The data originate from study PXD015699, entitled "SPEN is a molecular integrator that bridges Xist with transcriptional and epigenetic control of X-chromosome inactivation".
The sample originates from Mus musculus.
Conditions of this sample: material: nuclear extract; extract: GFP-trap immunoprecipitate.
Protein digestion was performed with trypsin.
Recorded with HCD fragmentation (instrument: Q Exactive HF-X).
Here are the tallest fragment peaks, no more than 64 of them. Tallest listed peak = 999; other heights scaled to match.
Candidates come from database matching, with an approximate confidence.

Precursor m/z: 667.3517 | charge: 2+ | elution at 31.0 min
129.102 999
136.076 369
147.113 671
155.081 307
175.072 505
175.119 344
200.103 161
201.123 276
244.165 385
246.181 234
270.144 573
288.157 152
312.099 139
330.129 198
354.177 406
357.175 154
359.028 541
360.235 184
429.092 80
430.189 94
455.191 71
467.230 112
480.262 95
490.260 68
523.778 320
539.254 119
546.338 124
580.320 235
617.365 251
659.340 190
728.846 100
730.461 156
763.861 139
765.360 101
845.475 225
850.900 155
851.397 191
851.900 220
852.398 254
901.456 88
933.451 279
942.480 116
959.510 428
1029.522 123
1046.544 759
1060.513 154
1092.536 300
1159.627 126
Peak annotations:
147.113,y1
246.181,y2
617.365,y5
845.475,y7
959.510,y8
480.262,y8++
1046.544,y9
523.778,y9++
1159.627,y10
580.320,y10++
175.072,b2
288.157,b3
129.102,y1-H2O
942.480,y8-NH3
1029.522,y9-NH3
270.144,b3-H2O
357.175,b4-H2O
201.123,SL internal
Rank 1: SSLSNDINEKVK [near certain, 99%]
Modified residues: none; Precursor error: +0.3 ppm; Explained intensity: 51%; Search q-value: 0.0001; Order not shown by the fragments: D6-I7, N8-K10